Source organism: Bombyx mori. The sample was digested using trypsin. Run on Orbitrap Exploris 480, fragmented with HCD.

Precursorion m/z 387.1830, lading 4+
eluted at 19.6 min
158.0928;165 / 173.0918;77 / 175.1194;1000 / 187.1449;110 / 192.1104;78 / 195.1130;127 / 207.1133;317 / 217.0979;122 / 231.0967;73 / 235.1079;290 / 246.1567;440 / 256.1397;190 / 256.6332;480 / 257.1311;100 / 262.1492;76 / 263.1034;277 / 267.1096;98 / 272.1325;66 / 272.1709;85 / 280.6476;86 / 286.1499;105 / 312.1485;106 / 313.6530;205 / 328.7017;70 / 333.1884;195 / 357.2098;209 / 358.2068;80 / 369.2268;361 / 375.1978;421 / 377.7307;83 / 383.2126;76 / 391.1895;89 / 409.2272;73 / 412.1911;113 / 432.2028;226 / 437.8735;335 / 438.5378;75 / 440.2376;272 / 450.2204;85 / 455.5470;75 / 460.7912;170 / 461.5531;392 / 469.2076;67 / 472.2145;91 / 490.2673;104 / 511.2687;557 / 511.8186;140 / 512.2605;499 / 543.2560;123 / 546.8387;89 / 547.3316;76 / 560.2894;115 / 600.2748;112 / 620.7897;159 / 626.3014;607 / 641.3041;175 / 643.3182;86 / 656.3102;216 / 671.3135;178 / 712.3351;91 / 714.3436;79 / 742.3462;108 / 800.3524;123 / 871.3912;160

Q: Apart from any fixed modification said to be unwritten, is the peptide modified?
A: No, nothing to report.

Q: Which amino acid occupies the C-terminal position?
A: Residue: arginine (R).

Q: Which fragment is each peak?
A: {"y1-NH3": 158.0928, "y1": 175.1194, "a2": 207.1133, "b2-H2O": 217.0979, "b2": 235.1079, "y2": 246.1567, "y4++": 256.6332, "int. EH": 267.1096, "int. ER": 286.1499, "y5-H2O++": 312.1485, "y3": 375.1978, "y7-NH3++": 412.1911, "y11+++": 437.8735, "y12+++": 461.5531, "y8-H2O++": 469.2076, "int. AERD": 472.2145, "y4": 512.2605, "y10++": 620.7897, "y5": 641.3041, "y11++": 656.3102, "y6": 712.3351}

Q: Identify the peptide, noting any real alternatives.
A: YAAERDQAEHEAR 99%

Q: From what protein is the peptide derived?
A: Myosin heavy chain, non-muscle (A0A8R2QZ99), residues 1470 to 1482; the same sequence is also encoded elsewhere (other genes: 2).

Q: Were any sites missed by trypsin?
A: 1 (after R5).